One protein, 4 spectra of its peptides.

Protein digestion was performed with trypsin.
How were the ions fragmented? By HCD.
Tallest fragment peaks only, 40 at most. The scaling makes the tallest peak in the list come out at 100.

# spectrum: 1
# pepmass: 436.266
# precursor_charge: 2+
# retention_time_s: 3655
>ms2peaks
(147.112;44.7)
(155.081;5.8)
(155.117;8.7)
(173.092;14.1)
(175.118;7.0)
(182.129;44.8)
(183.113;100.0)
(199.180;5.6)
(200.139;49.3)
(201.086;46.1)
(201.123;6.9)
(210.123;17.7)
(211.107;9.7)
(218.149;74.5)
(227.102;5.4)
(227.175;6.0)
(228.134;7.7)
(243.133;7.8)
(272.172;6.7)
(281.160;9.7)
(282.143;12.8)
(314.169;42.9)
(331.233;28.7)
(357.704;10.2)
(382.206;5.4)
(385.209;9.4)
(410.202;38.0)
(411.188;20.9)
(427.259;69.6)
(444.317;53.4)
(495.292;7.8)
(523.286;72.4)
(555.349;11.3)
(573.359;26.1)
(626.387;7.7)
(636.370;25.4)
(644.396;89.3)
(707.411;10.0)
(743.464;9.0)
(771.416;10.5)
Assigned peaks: 147.112 [y1], 218.149 [y2], 331.233 [y3], 444.317 [y4], 573.359 [y5], 644.396 [y6], 743.464 [y7], 228.134 [b2], 201.123 [y2-NH3], 555.349 [y5-H2O], 626.387 [y6-H2O], 210.123 [b2-H2O], 211.107 [b2-NH3], 281.160 [b3-H2O], 282.143 [b3-NH3], 410.202 [b4-H2O], 411.188 [b4-NH3], 523.286 [b5-H2O], 636.370 [b6-H2O], 707.411 [b7-H2O], 200.139 [a2], 427.259 [p-H2O^2], 173.092 [internal AE-CO], 199.180 [internal LI-CO], 201.086 [internal AE], 227.175 [internal LI], 243.133 [internal EL], 314.169 [internal AEL]
Ranking: {"QVAELIAK": "99%"}

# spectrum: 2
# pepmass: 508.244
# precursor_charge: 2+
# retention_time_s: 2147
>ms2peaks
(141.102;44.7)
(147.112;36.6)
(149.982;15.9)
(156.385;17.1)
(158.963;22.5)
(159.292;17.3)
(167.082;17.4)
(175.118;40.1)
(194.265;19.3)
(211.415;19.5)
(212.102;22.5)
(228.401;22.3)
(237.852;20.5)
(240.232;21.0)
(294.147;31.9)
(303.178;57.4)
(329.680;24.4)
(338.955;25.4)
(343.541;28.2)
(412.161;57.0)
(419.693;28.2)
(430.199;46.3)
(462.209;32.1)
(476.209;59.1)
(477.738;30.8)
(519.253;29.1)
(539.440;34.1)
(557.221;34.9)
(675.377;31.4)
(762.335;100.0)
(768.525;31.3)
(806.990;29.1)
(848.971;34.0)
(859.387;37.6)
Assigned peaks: 175.118 [y1], 303.178 [y2], 519.253 [y4], 762.335 [y6], 859.387 [y7], 430.199 [y7^2], 557.221 [internal PNETD]
Ranking: {"GVPNETDQR": "98%"}

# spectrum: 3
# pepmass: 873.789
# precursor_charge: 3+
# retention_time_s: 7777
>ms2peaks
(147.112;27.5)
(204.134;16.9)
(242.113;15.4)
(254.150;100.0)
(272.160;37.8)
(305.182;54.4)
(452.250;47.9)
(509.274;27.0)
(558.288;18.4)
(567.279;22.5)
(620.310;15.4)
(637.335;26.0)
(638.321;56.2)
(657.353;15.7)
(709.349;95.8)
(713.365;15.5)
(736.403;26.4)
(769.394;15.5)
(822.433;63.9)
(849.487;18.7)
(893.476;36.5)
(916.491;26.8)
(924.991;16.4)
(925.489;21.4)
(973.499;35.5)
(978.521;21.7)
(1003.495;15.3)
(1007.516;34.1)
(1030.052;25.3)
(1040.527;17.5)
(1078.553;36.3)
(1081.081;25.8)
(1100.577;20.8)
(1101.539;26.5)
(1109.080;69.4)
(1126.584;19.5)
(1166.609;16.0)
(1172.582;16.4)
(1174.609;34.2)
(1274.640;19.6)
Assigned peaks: 147.112 [y1], 305.182 [y3], 452.250 [y4], 567.279 [y5], 638.321 [y6], 709.349 [y7], 822.433 [y8], 893.476 [y9], 1007.516 [y10], 1078.553 [y11], 973.499 [y19^2], 1030.052 [y20^2], 1109.080 [y22^2], 1174.609 [y23^2], 272.160 [b3], 1003.495 [b10], 1274.640 [b12], 620.310 [y6-H2O], 1100.577 [y22-NH3^2], 254.150 [b3-H2O], 713.365 [b14-NH3^2]
Ranking: {"GTLMGTLDTIRDPAVANAIAADFSAK": "99%"}

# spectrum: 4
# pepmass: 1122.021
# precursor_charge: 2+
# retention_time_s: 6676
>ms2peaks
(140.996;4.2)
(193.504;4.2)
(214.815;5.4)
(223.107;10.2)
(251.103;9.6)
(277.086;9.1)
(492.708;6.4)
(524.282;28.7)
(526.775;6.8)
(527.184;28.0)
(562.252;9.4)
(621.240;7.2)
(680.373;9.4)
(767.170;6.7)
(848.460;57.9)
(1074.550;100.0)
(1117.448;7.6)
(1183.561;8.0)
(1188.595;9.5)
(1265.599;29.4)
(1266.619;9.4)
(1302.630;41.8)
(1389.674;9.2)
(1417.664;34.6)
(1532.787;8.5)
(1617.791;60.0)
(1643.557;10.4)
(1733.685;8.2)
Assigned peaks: 524.282 [y4], 680.373 [y6], 848.460 [y8], 1074.550 [y10], 1188.595 [y11], 1302.630 [y12], 1417.664 [y13], 1617.791 [y15], 251.103 [b2], 527.184 [b4], 562.252 [b5-CH4SO], 223.107 [a2], 277.086 [internal EM[+15.9949]]
Ranking: {"SYEM[+15.9949]VSLDNNPEPAGVFTTR": "99%"}

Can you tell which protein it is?
DUF1585 domain-containing protein (Bd2532, Q6MK78, Bdellovibrio bacteriovorus).

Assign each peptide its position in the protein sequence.
QVAELIAK (52-59), GVPNETDQR (129-137), SYEMVSLDNNPEPAGVFTTR (183-202), GTLMGTLDTIRDPAVANAIAADFSAK (358-383).

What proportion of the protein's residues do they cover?
10% (63 of 616 residues).